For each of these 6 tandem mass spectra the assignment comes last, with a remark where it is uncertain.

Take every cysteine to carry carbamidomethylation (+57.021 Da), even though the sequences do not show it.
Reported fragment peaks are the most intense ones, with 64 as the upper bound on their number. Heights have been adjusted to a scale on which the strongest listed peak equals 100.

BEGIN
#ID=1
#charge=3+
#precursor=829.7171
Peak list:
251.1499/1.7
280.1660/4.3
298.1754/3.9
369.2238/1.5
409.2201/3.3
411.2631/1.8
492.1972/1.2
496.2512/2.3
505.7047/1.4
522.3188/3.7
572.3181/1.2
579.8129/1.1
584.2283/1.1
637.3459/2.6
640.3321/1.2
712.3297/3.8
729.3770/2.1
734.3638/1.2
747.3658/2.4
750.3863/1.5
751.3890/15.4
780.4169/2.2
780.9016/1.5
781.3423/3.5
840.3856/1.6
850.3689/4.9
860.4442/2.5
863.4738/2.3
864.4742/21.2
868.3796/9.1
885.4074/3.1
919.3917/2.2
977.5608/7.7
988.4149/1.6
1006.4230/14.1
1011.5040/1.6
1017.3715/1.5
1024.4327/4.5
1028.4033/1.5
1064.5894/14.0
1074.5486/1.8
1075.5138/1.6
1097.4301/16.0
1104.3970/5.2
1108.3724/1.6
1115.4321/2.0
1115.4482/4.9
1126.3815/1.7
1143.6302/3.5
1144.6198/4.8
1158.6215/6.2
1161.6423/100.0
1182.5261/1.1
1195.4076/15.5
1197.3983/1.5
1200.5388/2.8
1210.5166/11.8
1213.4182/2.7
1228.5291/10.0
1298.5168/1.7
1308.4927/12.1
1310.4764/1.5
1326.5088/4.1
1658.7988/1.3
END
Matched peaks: 522.32 -> y5; 637.35 -> y6; 751.39 -> y7; 864.47 -> y8; 977.56 -> y9; 1064.59 -> y10; 1161.64 -> y11; 409.22 -> b4; 496.25 -> b5; 712.33 -> b7; 1126.38 -> b10; 1213.42 -> b11; 1326.51 -> b12; 734.36 -> y7-NH3; 1143.63 -> y11-H2O; 1144.62 -> y11-NH3; 572.32 -> y11-H2O^2; 781.34 -> b8-H3PO4; 868.38 -> b9-H3PO4; 1028.40 -> b10-H3PO4; 1108.37 -> b10-H2O; 1115.45 -> b11-H3PO4; 1195.41 -> b11-H2O; 1228.53 -> b12-H3PO4; 1308.49 -> b12-H2O; 1298.52 -> a12; 251.15 -> int IH; 280.17 -> int SLP-H2O; 298.18 -> int SLP; 411.26 -> int LPSI; 640.33 -> int PSILND
Peptide: SAIHSSES[+79.9663]SCSLPSILNDNSGIK[+4.0251] [75%]; SAIHSSESS[+79.9663]CSLPSILNDNSGIK[+4.0251] [15%]; SAIHSS[+79.9663]ESSCSLPSILNDNSGIK[+4.0251] [10%]
Positional isomers that this scan does not fully resolve.
Neutral mass: 2486.129 Da

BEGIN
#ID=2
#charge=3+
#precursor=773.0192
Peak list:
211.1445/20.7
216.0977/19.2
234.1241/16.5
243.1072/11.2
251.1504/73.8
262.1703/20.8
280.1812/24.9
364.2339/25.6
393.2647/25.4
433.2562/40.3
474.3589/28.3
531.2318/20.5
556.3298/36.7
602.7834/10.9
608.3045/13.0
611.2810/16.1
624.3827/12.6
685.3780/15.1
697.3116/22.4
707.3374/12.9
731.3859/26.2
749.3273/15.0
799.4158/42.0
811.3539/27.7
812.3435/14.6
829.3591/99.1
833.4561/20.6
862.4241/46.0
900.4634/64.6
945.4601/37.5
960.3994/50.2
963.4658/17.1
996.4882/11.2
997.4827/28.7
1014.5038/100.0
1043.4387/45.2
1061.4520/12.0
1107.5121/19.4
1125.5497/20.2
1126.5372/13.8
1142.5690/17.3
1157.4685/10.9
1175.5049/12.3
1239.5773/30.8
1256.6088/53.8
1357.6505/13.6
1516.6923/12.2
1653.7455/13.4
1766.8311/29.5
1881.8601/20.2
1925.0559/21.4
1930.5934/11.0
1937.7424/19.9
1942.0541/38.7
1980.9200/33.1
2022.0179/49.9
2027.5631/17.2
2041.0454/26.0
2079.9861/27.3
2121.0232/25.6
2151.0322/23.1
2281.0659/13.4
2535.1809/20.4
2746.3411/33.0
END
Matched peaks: 280.18 -> y2; 393.26 -> y3; 556.33 -> y4; 685.38 -> y5; 799.42 -> y6; 900.46 -> y7; 1014.50 -> y8; 1142.57 -> y9; 1256.61 -> y10; 1357.65 -> y11; 251.15 -> b2; 364.23 -> b3; 531.23 -> b4; 829.36 -> b7; 960.40 -> b8; 1061.45 -> b9; 1175.50 -> b10; 262.17 -> y2-H2O; 996.49 -> y8-H2O; 997.48 -> y8-NH3; 1125.55 -> y9-NH3; 1239.58 -> y10-NH3; 433.26 -> b4-H3PO4; 697.31 -> b6-H2O; 731.39 -> b7-H3PO4; 811.35 -> b7-H2O; 812.34 -> b7-NH3; 862.42 -> b8-H3PO4; 963.47 -> b9-H3PO4; 1043.44 -> b9-H2O; 1157.47 -> b10-H2O; 216.10 -> int TN; 243.11 -> int NQ
Peptide: LHIS[+79.9663]PSNMTNQNTNEYLEK[+4.0251] [99%]
Theoretical neutral mass: 2316.0395 Da; Cleavages seen: 14 of 18; Neutral mass: 2316.036 Da; Stretches of unproven order: L1-H2, P5-N7, E18-K19

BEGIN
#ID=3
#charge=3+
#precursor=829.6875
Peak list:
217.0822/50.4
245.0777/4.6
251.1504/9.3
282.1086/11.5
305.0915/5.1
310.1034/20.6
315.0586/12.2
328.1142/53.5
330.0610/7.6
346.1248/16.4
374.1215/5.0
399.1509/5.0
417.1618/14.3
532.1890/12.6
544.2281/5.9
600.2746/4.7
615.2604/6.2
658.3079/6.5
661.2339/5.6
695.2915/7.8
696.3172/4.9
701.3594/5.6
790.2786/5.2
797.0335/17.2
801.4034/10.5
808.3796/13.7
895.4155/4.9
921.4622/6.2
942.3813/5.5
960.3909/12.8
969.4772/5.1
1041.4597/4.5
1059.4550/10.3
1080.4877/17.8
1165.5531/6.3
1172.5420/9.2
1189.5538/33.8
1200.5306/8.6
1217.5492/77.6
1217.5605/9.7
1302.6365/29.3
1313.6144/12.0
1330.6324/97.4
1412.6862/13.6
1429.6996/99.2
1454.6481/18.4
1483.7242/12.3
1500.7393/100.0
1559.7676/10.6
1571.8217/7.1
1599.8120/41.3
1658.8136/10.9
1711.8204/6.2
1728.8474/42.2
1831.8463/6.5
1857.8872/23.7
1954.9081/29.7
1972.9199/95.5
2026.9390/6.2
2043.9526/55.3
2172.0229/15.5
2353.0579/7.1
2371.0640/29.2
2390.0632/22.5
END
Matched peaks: 315.06 -> y2; 305.09 -> b3; 695.29 -> b7; 808.38 -> b8; 895.42 -> b9; 1080.49 -> b11; 1217.55 -> b12; 1330.63 -> b13; 1429.70 -> b14; 1500.74 -> b15; 1599.81 -> b16; 1728.85 -> b17; 1857.89 -> b18; 1972.92 -> b19; 2043.95 -> b20; 217.08 -> y2-H3PO4; 346.12 -> y3-H3PO4; 417.16 -> y4-H3PO4; 532.19 -> y5-H3PO4; 661.23 -> y6-H3PO4; 790.28 -> y7-H3PO4; 1059.46 -> y10-H3PO4; 1172.54 -> y11-H3PO4; 1831.85 -> y17-H3PO4; 2172.02 -> y21-H3PO4; 1200.53 -> b12-NH3; 600.27 -> b12-H2O^2; 1313.61 -> b13-NH3; 1412.69 -> b14-NH3; 1483.72 -> b15-NH3; 1711.82 -> b17-NH3; 1954.91 -> b19-H2O; 2026.94 -> b20-NH3; 1189.55 -> a12; 1302.64 -> a13; 1571.82 -> a16; 797.03 -> precursor-H3PO4^3; 245.08 -> int ED; 251.15 -> int HI; 374.12 -> int EED
Peptide: CGSGPVHISGQHLVAVEEDAES[+79.9663]E [99%]
Theoretical neutral mass: 2486.0421 Da; Cleavages seen: 15 of 22; Neutral mass: 2486.041 Da; Stretches of unproven order: C1-S3, G4-H7, G10-Q11, S22-E23

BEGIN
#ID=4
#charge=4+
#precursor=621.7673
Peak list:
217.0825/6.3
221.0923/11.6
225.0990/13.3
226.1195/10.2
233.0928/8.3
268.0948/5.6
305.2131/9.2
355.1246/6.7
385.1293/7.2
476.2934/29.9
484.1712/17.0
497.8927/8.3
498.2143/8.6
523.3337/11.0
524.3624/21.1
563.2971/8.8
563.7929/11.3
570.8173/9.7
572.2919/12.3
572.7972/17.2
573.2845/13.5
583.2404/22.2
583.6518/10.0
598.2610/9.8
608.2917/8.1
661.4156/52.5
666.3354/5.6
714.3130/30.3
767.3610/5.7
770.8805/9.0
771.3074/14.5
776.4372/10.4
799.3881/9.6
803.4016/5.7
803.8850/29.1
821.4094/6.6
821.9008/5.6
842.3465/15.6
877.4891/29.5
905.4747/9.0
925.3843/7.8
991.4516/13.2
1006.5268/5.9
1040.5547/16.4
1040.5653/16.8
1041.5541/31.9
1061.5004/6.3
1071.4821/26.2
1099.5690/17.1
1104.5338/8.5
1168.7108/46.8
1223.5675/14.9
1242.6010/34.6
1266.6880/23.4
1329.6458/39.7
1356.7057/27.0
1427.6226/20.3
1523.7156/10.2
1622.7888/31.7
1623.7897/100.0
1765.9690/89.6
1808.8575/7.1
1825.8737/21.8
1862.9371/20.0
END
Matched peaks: 1427.62 -> y12; 714.31 -> y12^2; 225.10 -> b2; 385.13 -> b3; 498.21 -> b4; 771.31 -> b7; 842.35 -> b8; 767.36 -> y7-H3PO4; 991.45 -> y9-H3PO4; 1104.53 -> y10-H3PO4; 1329.65 -> y12-H3PO4; 925.38 -> b9-H2O
Peptide: SHCLSEGATNPQISHSNS[+79.9663]MQGR[+6.0201] [55%]; SHCLSEGATNPQISHS[+79.9663]NSMQGR[+6.0201] [30%]; SHCLSEGATNPQIS[+79.9663]HSNSMQGR[+6.0201] [5%]
Positional isomers that this scan does not fully resolve.
Neutral mass: 2483.040 Da

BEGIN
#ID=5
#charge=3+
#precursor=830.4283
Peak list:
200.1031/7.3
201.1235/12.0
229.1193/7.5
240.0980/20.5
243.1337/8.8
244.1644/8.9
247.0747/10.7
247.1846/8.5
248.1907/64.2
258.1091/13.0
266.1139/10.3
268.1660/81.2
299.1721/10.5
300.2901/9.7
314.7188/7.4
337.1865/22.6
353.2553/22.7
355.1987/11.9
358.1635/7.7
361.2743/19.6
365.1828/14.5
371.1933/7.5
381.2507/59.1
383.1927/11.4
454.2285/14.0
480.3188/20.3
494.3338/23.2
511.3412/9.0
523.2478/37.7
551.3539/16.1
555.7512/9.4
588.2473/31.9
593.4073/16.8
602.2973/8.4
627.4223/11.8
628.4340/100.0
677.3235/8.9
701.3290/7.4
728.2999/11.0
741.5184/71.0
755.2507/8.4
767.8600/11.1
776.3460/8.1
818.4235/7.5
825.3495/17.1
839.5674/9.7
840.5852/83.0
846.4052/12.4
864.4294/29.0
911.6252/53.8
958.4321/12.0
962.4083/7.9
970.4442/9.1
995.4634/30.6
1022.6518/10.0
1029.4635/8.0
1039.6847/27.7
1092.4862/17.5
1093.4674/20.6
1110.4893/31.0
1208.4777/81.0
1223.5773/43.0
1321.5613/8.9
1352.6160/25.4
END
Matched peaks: 248.19 -> y2; 361.27 -> y3; 628.43 -> y6; 314.72 -> y6^2; 741.52 -> y7; 840.59 -> y8; 911.63 -> y9; 1039.68 -> y10; 383.19 -> b4; 454.23 -> b5; 962.41 -> b9; 1208.48 -> b11; 1321.56 -> b12; 1022.65 -> y10-NH3; 266.11 -> b3-H2O; 365.18 -> b4-H2O; 523.25 -> b6-H3PO4; 864.43 -> b9-H3PO4; 995.46 -> b10-H3PO4; 1110.49 -> b11-H3PO4; 1223.58 -> b12-H3PO4; 1352.62 -> b13-H3PO4; 355.20 -> a4; 200.10 -> int QA; 201.12 -> int DL-CO; 229.12 -> int DL; 240.10 -> int EQ-H2O; 243.13 -> int LE; 247.07 -> int MD; 258.11 -> int EQ; 268.17 -> int PVA; 299.17 -> int QAV; 358.16 -> int DLE; 371.19 -> int LEQ; 381.25 -> int AVLP; 588.25 -> int PPFMD; 701.33 -> int PPFMDL
Peptide: EGPVAS[+79.9663]PPFMDLEQAVLPAVIPK[+4.0251] [99%]
Theoretical neutral mass: 2488.2627 Da; Cleavages seen: 12 of 22; Neutral mass: 2488.263 Da; Stretches of unproven order: E1-V4, S6-F9, M10-D11, P18-V20, P22-K23

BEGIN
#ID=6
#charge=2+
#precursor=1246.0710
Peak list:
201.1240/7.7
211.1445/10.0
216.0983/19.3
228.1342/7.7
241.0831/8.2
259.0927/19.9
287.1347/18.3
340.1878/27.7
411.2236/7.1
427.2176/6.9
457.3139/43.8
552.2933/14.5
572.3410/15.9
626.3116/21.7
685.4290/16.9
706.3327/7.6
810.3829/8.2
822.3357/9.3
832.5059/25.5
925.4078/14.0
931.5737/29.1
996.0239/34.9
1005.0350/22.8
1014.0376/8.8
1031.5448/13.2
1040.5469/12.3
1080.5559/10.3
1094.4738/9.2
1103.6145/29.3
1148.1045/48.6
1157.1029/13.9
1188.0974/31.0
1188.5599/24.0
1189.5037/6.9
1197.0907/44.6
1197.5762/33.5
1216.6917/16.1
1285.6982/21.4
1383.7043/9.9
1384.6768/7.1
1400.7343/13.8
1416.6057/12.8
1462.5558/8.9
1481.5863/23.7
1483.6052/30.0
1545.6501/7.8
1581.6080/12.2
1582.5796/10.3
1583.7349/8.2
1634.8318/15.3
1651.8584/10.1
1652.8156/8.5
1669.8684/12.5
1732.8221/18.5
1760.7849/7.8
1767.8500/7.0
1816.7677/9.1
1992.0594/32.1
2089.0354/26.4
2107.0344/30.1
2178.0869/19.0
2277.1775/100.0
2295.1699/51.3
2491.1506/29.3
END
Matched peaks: 457.31 -> y4; 572.34 -> y5; 685.43 -> y6; 832.51 -> y7; 931.57 -> y8; 1103.61 -> y10; 1216.69 -> y11; 1383.70 -> y12; 216.10 -> b2; 287.13 -> b3; 626.31 -> b6; 1285.70 -> y12-H3PO4; 1400.73 -> y13-H3PO4; 1760.78 -> y15-H2O; 1767.85 -> y16-H3PO4; 2107.03 -> y19-H3PO4; 2178.09 -> y20-H3PO4; 1197.09 -> precursor-H3PO4^2; 2491.15 -> precursor; 340.19 -> int PLE; 411.22 -> int APLE; 427.22 -> int PLES
Peptide: SQAPLESS[+79.9663]LDS[+79.9663]LGDVFLDSGR[+6.0201]K[+4.0251] [50%]; SQAPLES[+79.9663]SLDS[+79.9663]LGDVFLDSGR[+6.0201]K[+4.0251] [50%]
Positional isomers that this scan does not fully resolve.
Neutral mass: 2490.127 Da

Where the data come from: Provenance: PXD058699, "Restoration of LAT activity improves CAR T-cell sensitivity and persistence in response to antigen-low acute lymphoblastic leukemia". The sample is from Homo sapiens. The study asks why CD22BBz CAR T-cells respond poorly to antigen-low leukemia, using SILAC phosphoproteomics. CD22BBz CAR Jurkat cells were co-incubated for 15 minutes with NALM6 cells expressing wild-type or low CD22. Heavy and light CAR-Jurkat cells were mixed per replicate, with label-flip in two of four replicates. Proteins were proteolysed with trypsin. Acquired on Q Exactive HF-X. Processing: isotope clusters collapsed and converted to charge 1; other peaks left as measured.